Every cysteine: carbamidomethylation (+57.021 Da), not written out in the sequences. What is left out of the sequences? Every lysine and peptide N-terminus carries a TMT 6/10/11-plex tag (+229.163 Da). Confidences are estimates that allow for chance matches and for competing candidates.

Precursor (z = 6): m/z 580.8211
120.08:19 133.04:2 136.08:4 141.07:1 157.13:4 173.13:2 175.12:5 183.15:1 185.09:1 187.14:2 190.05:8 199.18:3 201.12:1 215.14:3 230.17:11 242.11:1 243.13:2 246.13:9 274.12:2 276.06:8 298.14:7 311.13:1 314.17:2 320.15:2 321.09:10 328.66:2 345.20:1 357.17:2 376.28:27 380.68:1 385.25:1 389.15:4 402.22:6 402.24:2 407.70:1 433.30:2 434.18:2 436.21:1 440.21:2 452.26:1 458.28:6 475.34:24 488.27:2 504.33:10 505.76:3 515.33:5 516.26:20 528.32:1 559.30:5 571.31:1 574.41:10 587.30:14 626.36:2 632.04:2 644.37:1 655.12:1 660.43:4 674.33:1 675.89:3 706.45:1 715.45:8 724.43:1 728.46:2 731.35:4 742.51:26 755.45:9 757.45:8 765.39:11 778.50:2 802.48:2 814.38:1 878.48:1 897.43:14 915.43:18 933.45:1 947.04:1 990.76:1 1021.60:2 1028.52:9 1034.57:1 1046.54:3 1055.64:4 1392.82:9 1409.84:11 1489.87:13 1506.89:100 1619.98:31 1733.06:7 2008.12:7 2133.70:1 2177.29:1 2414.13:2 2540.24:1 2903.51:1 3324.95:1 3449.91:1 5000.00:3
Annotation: 175.12 y1 +R, 385.25 y3 +PL, 742.51 y4 +K, 1055.64 y7 +PTD, 528.32 y7++, 1409.84 y10 +PTR, 1506.89 y11 +P, 1619.98 y12 +L, 1733.06 y13 +I, 2008.12 y15 +DC, 345.20 b1 +D, 402.22 b2 +G, 516.26 b3 +N, 587.30 b4 +A, 674.33 b5 +S, 731.35 b6 +G, 933.45 b8 +TT, 1046.54 b9 +L, 1392.82 y10-NH3, 1489.87 y11-NH3, 814.38 b7-H2O, 915.43 b8-H2O, 1028.52 b9-H2O, 488.27 a3, 559.30 a4, 187.14 int. TL-CO, 215.14 int. TL, 243.13 int. LE, 246.13 int. CI-CO, 274.12 int. CI, 276.06 int. DC, 314.17 int. LEA, 389.15 int. LDC, 452.26 int. PPTR, 133.04 imm(C(cam)), 230.17 cleaved tag
Interpretation: DGNASGTTLLEALDCILPPTRPTDKPLR (99%)
Modified residues: only the fixed ones
Monoisotopic mass: 3478.8859 Da
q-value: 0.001
Order taken from the database: L10-L13, D14-C15, P19-R21, P22-D24, P26-L27

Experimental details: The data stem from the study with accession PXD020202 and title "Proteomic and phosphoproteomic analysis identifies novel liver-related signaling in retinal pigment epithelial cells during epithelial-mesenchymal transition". Source species: Homo sapiens. Recorded for this sample: strain: hiPSC-derived retinal pigment epithelium (from IMR-90 fibroblast iPSCs); material: cells. The digesting enzyme was trypsin. Mass spectrometer used: Q Exactive. Multiply charged fragments may be listed at their singly charged m/z, since the data were charge-deconvoluted.